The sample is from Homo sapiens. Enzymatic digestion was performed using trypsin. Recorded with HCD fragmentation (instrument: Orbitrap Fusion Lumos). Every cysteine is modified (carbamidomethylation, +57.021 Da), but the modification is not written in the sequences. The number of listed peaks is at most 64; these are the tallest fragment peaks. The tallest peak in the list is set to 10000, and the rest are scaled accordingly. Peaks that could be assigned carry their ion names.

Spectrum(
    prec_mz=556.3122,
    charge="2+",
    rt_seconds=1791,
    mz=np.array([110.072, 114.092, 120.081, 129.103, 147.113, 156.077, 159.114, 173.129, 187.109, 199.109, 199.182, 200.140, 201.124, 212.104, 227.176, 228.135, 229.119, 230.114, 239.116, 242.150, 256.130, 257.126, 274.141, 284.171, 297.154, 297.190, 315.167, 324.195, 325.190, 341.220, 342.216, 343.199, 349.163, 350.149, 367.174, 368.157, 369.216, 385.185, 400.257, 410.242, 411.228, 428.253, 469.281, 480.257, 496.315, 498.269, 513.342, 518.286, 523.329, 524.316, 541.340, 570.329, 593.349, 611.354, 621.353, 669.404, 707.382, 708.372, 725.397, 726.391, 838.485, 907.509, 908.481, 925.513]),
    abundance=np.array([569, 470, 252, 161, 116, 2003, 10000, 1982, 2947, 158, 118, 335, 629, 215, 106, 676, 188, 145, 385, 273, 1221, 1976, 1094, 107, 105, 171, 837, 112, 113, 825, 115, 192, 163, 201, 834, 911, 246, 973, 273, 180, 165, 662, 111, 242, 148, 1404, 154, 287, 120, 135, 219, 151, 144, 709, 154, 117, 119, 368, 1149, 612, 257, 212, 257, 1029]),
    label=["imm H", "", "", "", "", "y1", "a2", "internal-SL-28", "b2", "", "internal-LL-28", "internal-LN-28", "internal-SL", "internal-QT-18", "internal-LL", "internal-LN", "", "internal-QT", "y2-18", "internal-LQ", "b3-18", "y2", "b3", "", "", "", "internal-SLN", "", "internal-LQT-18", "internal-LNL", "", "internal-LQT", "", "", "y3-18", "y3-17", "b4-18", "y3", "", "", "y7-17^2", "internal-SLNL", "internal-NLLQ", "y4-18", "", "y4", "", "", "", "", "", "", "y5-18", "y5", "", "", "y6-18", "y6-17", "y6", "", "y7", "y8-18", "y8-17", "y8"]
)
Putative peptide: SVSLNLLQTH (99%)
PTMs: none
Theoretical neutral mass: 1110.6033 Da
Mass error: +5.9 ppm
Cleavages seen: 8 of 9
Source protein: Triacylglycerol hydrolase DDHD2 (DDHD2, O94830)
Residues: 243-252
Organism: Homo sapiens